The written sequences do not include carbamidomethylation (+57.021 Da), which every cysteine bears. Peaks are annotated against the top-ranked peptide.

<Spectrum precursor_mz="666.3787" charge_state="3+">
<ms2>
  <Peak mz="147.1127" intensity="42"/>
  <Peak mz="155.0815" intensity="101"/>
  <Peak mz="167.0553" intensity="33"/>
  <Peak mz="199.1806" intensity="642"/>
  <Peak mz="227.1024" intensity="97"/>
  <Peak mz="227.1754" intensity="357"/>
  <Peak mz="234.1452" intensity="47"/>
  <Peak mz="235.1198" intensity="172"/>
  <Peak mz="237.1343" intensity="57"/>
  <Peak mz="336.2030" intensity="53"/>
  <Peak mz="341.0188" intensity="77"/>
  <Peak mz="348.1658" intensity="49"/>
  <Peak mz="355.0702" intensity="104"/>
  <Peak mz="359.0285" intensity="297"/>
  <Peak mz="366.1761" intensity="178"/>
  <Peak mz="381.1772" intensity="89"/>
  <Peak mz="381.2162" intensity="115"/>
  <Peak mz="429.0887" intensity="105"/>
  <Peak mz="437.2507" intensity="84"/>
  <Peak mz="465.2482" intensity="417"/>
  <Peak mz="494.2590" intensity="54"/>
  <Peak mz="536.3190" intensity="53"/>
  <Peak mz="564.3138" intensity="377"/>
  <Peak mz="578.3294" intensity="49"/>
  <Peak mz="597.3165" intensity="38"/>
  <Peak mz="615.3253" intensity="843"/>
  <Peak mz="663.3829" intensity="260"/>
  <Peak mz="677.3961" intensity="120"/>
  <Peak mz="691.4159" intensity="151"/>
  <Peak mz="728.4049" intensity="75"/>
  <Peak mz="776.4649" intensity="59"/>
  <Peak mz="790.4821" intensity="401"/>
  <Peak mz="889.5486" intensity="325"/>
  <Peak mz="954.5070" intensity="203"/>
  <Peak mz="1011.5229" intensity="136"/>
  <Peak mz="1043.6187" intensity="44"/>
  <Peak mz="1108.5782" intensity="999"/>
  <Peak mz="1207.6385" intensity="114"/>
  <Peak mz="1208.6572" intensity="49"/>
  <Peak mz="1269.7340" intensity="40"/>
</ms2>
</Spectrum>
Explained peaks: y1 +K (147.1127); y2 +S (234.1452); y3 +F (381.2162); y5 +PH (615.3253); y6 +I (728.4049); y8 +PE (954.5070); y9 +G (1011.5229); y10 +P (1108.5782); y11 +V (1207.6385); b2 +IL (227.1754); b6 (691.4159); b7 +V (790.4821); b8 +V (889.5486); b10 +PG (1043.6187); b12 +PE (1269.7340); y5-H2O (597.3165); a2 (199.1806); int PG (155.0815); int PE (227.1024); int PH (235.1198); int HV (237.1343); int HVV (336.2030); int VEH-H2O (348.1658); int VEH (366.1761); int PGPE (381.1772); int VVEH (465.2482); int PGPEI (494.2590)
Leading candidate: ILVVEHVVPGPEIPHFSK
Assignment confidence: confident
Mods: none; Calculated monoisotopic mass: 1996.1146 Da; Error: -0.2 ppm; Share of listed intensity explained: 78%; Cleavages seen: 11 of 17; From protein: O-methyltransferase, family 2 (NVIE_023730, A0A060HMC5); Position in protein: 271-288; Measured neutral mass: 1996.114 Da; Stretches of unproven order: V3-H6, P11-E12, P14-H15

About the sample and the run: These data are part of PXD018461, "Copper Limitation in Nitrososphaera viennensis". Sample from Nitrososphaera viennensis EN76. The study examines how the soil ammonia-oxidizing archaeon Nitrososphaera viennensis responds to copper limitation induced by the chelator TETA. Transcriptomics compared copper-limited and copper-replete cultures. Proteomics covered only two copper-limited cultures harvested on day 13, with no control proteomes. The sample: strain: EN76; material: cells; treatment: copper limitation (TETA chelator); time: 13 days; extract: TRIzol protein extract. Digestion enzyme: trypsin. Note that the instrument was Q Exactive Plus. These are deconvoluted peaks, so an ion of higher charge, the precursor included, can appear at its 1+ m/z.